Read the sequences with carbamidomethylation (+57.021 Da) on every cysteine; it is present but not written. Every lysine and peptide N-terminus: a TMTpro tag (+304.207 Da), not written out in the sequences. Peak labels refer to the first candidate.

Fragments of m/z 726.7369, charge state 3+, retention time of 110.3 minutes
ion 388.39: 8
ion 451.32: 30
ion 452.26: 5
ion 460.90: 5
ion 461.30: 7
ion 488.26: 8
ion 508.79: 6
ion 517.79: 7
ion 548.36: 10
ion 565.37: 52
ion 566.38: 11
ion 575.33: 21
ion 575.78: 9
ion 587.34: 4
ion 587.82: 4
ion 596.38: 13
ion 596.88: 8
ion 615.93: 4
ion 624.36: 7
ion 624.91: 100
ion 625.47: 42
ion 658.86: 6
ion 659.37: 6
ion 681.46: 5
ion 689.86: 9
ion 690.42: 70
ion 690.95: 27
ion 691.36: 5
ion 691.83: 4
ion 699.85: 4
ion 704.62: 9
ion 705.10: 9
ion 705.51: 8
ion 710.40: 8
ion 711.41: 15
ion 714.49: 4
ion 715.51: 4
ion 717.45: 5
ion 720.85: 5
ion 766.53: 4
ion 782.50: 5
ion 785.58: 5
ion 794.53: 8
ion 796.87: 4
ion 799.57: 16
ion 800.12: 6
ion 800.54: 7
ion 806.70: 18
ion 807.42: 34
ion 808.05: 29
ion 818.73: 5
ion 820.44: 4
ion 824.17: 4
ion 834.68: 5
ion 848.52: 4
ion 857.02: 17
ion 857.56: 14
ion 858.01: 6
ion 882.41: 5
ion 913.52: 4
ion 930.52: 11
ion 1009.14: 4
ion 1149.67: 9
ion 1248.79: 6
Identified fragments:
y1 +K	451.32
y2 +N	565.37
y4 +AY	799.57
y5 +M	930.52
b5	820.44
b7++ +TL	517.79
b8 +D	1149.67
b8++	575.33
b9 +V	1248.79
b9++	624.91
b10++ +M	690.42
b12++ +AY	807.42
y2-NH3	548.36
y3-H2O	710.40
y3-NH3	711.41
y4-NH3	782.50
y5-NH3	913.52
b7-H2O++	508.79
b9-H2O++	615.93
b10-H2O++	681.46
y1 iso1	452.26
y2 iso1	566.38
Best candidate: SSILDTLDVMAYNK - very high
Elemental formula: C84[13C]14H162N18[15N]4O30S | Calculated monoisotopic mass: 2177.1899 Da | Intensity explained: 54% | Cleavages seen: 7 of 13 | Peptide ends: one end was not made by the enzyme

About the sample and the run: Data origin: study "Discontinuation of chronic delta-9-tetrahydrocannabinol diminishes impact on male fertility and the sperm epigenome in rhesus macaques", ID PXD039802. The sample comes from Macaca mulatta. Conditions of this sample: run type: fraction series; material: seminal fluid; mixed conditions: pre-THC, moderate THC, heavy THC and post-discontinuation samples plus pooled reference. The protease here was trypsin. Acquisition was done on Orbitrap Fusion. Expect fragment mass errors of up to 0.5 m/z.